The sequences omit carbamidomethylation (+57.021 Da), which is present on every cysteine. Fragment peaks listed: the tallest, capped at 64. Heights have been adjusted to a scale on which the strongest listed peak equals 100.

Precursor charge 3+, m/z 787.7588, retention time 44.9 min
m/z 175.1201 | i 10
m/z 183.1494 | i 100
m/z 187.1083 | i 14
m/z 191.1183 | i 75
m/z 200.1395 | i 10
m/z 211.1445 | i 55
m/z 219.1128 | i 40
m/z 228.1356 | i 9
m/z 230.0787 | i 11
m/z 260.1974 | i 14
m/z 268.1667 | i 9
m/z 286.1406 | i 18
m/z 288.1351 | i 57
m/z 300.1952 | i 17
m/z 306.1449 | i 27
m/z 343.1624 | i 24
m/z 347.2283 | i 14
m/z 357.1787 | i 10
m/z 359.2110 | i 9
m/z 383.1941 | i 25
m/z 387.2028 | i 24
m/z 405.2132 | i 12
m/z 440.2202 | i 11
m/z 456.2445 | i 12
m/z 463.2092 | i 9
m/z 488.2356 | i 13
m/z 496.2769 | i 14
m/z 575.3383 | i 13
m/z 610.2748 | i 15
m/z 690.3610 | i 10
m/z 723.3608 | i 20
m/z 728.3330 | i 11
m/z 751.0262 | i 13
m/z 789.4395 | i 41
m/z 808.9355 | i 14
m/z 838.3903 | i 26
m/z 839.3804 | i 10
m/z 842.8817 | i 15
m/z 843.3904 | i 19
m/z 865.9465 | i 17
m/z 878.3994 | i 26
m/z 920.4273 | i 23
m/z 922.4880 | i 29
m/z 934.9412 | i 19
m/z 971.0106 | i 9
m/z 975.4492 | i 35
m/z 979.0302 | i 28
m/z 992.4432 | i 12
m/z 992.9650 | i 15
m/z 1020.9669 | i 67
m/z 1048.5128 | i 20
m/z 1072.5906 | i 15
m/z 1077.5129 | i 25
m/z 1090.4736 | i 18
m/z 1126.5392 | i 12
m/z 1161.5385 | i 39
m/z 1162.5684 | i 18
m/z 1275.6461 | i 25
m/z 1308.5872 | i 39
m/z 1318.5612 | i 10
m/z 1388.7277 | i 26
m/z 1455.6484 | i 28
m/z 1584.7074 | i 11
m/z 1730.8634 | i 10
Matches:
1) AFSVIIDNLLNLKDDDDLSIK, high, 99%
Chemical formula: C105H173N25O36
Error: +3.0 ppm
Bonds covered: 13 of 20
Observed mass: 2360.255 Da
Stretches of unproven order: A1-F2, D7-L9, N11-L12, D17-L18, I20-K21
Fragment assignments: 191.1183 (a2) | 219.1128 (b2) | 260.1974 (y2) | 288.1351 (b3-H2O) | 306.1449 (b3) | 343.1624 (internal IDN) | 347.2283 (y3) | 387.2028 (b4-H2O) | 405.2132 (b4) | 456.2445 (internal IIDN) | 575.3383 (y5) | 690.3610 (y6) | 865.9465 (y15++) | 920.4273 (y8) | 922.4880 (y16++) | 979.0302 (y17++) | 1048.5128 (y9) | 1275.6461 (y11) | 1388.7277 (y12) | 1730.8634 (y15)
Looks chimeric with: LPIGDIATQFFADHDIFCAGR (3+), giving 175.1201 (y1) | 211.1445 (b2) | 463.2092 (y4) | 496.2769 (b5) | 610.2748 (y5) | 723.3608 (y6) | 838.3903 (y7) | 975.4492 (y8) | 1090.4736 (y9) | 1308.5872 (y11) | 1455.6484 (y12)

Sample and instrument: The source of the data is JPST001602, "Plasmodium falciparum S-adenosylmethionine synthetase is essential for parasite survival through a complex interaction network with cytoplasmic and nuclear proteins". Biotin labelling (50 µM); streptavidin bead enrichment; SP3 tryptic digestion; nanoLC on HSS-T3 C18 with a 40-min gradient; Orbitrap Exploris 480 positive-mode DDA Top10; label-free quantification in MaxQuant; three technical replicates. Sample conditions: organism: Plasmodium falciparum; strain: NF54; extract: streptavidin pull-down of biotinylated proteins; method: nanoLC-MS/MS Orbitrap Exploris 480 DDA positive mode. Proteolytic enzyme: trypsin. The fragmentation method was HCD.